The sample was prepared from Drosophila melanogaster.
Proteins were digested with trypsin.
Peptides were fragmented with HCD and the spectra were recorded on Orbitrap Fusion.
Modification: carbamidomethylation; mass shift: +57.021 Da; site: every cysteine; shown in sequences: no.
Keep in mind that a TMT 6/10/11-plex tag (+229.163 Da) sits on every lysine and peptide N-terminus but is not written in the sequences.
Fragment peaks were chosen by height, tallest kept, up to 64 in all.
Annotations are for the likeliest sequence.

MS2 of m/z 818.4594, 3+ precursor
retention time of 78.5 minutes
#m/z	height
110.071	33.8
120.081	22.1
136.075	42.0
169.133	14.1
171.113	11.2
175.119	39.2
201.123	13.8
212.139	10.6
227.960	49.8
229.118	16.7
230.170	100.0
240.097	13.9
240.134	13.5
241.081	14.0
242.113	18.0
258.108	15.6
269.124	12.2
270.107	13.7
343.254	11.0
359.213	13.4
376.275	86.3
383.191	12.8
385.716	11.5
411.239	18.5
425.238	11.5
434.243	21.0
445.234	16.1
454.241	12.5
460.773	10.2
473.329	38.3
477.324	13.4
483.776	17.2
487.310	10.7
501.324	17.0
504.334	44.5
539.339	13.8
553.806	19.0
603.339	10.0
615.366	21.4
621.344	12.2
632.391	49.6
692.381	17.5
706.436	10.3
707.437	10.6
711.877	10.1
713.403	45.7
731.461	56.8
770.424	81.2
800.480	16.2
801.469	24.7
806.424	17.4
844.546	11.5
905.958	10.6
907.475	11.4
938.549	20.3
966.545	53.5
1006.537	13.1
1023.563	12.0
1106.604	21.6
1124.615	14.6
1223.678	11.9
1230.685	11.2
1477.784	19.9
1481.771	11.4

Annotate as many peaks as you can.
internal TV = 201.123, internal VE = 229.118, cleaved tag = 230.170, internal EQ-H2O = 240.097, internal EQ = 258.108, internal GPD = 270.107, b1 = 343.254, y1 = 376.275, a3 = 473.329, y2-NH3 = 487.310, b3 = 501.324, y2 = 504.334, y3-NH3 = 615.366, y3 = 632.391, b5 = 713.403, y4 = 731.461, b6 = 770.424, y5 = 844.546, a8 = 938.549, b8 = 966.545, b9 = 1023.563, b10-H2O = 1106.604, b10 = 1124.615, b11 = 1223.678, y8 = 1230.685, b13 = 1481.771

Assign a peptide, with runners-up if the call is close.
LTGPDGPVGTVEEQIVQQK
Confidence: firm